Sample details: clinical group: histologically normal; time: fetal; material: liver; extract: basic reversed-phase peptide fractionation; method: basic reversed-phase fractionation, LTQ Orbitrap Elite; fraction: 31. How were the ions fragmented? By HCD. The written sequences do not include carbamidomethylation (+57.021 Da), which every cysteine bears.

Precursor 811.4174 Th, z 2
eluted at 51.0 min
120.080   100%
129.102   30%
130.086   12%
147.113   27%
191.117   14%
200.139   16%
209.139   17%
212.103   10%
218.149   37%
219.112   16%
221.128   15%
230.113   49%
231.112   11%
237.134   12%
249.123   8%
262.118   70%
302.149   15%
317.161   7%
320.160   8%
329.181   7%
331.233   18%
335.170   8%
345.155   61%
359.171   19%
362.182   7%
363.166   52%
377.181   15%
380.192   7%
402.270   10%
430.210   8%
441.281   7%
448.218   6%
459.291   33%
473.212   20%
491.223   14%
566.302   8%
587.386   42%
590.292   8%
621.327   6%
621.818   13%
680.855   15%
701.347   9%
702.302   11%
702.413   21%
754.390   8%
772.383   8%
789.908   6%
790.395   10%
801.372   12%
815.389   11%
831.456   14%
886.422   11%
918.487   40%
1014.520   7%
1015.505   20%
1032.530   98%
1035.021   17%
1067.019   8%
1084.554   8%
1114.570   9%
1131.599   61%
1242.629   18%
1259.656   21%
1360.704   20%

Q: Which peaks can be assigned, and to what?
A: 147.113 is y1 +K, 218.149 is y2 +A, 331.233 is y3 +L, 402.270 is y4 +A, 459.291 is y5 +G, 587.386 is y6 +K, 702.413 is y7 +D, 831.456 is y8 +E, 918.487 is y9 +S, 1032.530 is y10 +N, 1131.599 is y11 +V, 566.302 is y11^2, 1259.656 is y12 +Q, 1360.704 is y13 +T, 680.855 is y13^2, 754.390 is y14^2 +F, 262.118 is b2 +[Carbamyl]-AF, 363.166 is b3 +T, 491.223 is b4 +Q, 590.292 is b5 +V, 129.102 is y1-H2O, 130.086 is y1-NH3, 200.139 is y2-H2O, 1014.520 is y10-H2O, 1015.505 is y10-NH3, 1114.570 is y11-NH3, 1242.629 is y12-NH3, 621.327 is y12-H2O^2, 621.818 is y12-NH3^2, 345.155 is b3-H2O, 473.212 is b4-H2O, 335.170 is a3, 212.103 is internal-TQ-H2O, 221.128 is internal-FT-CO, 230.113 is internal-TQ, 231.112 is internal-FT-H2O, 249.123 is internal-FT, 329.181 is internal-TQV, 359.171 is internal-FTQ-H2O, 377.181 is internal-FTQ, 120.080 is imm(F)

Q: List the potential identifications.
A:
- [Carbamyl]-AFTQVNSEDKGALAK | 99%

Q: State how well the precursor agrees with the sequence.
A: The calculated m/z is 811.4127, so the error is +5.9 ppm.